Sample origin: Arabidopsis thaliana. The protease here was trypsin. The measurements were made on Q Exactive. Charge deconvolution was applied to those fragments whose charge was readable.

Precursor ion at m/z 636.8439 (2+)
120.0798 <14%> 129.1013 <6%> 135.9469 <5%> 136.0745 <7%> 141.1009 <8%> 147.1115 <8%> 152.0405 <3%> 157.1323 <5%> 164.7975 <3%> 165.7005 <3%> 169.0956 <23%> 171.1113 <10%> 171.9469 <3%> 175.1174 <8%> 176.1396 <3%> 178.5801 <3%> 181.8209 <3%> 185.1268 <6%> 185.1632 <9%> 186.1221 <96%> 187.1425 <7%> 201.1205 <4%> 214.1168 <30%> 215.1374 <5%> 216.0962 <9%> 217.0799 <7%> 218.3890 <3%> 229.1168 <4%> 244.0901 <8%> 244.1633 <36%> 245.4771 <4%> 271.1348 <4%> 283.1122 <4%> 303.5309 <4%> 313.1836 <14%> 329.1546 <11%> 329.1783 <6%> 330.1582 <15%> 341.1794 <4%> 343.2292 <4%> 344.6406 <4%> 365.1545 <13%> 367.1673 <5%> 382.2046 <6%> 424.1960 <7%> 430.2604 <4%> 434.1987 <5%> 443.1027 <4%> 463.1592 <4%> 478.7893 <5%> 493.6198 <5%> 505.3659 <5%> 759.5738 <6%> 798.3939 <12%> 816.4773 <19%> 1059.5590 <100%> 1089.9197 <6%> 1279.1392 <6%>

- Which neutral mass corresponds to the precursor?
  1271.673 Da = 2 × (m/z − 1.00728).

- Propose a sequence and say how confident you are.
  1. NVGDATSVVSVPK (0.99)

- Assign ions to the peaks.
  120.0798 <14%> [unassigned] 129.1013 <6%> [y1-H2O+] 135.9469 <5%> [unassigned] 136.0745 <7%> [unassigned] 141.1009 <8%> [unassigned] 147.1115 <8%> [y1+] 152.0405 <3%> [unassigned] 157.1323 <5%> [unassigned] 164.7975 <3%> [unassigned] 165.7005 <3%> [unassigned] 169.0956 <23%> [unassigned] 171.1113 <10%> [unassigned] 171.9469 <3%> [unassigned] 175.1174 <8%> [unassigned] 176.1396 <3%> [unassigned] 178.5801 <3%> [unassigned] 181.8209 <3%> [unassigned] 185.1268 <6%> [unassigned] 185.1632 <9%> [unassigned] 186.1221 <96%> [a2+] 187.1425 <7%> [unassigned] 201.1205 <4%> [unassigned] 214.1168 <30%> [b2+] 215.1374 <5%> [unassigned] 216.0962 <9%> [unassigned] 217.0799 <7%> [unassigned] 218.3890 <3%> [unassigned] 229.1168 <4%> [unassigned] 244.0901 <8%> [internal GDA] 244.1633 <36%> [y2+] 245.4771 <4%> [unassigned] 271.1348 <4%> [b3+] 283.1122 <4%> [unassigned] 303.5309 <4%> [unassigned] 313.1836 <14%> [unassigned] 329.1546 <11%> [unassigned] 329.1783 <6%> [unassigned] 330.1582 <15%> [unassigned] 341.1794 <4%> [unassigned] 343.2292 <4%> [y3+] 344.6406 <4%> [unassigned] 365.1545 <13%> [unassigned] 367.1673 <5%> [unassigned] 382.2046 <6%> [unassigned] 424.1960 <7%> [unassigned] 430.2604 <4%> [y4+] 434.1987 <5%> [unassigned] 443.1027 <4%> [unassigned] 463.1592 <4%> [unassigned] 478.7893 <5%> [unassigned] 493.6198 <5%> [unassigned] 505.3659 <5%> [unassigned] 759.5738 <6%> [unassigned] 798.3939 <12%> [unassigned] 816.4773 <19%> [y8+] 1059.5590 <100%> [y11+] 1089.9197 <6%> [unassigned] 1279.1392 <6%> [unassigned]